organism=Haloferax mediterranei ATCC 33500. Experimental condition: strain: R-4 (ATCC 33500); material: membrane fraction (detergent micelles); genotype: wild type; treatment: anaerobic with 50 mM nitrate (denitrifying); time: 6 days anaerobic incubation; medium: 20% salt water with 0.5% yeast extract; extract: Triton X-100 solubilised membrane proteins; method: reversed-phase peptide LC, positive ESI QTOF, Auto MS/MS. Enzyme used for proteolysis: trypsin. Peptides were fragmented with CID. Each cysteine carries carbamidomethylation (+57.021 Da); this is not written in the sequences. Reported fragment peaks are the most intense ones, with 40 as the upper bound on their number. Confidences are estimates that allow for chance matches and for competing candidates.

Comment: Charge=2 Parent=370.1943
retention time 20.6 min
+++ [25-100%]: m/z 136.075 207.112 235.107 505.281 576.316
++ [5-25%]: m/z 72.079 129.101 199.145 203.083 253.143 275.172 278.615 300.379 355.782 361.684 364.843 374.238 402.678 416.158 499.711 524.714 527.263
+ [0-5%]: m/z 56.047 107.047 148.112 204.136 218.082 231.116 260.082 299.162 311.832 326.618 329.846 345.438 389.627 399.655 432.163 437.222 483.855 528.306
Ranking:
1. YAMVAGK: very strong
Mods: none; Elemental formula: C33H54N8O9S; Calculated mass: 738.3734 Da; Matched intensity: 73%; Bonds covered: 5 of 6; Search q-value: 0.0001; Protein: Nitrous-oxide reductase (nosZ, I3R9L6); Protein positions: 374-380; Protein's organism: Haloferax mediterranei; Order not shown by the fragments: G6-K7
Assignments: 72.079 imm V; 129.101 y1-H2O; 136.075 imm Y; 203.083 internal AM; 204.136 y2; 207.112 a2; 231.116 internal MV; 235.107 b2; 253.143 y5(2+); 275.172 y3; 361.684 precursor-NH3(2+); 374.238 y4; 505.281 y5; 576.316 y6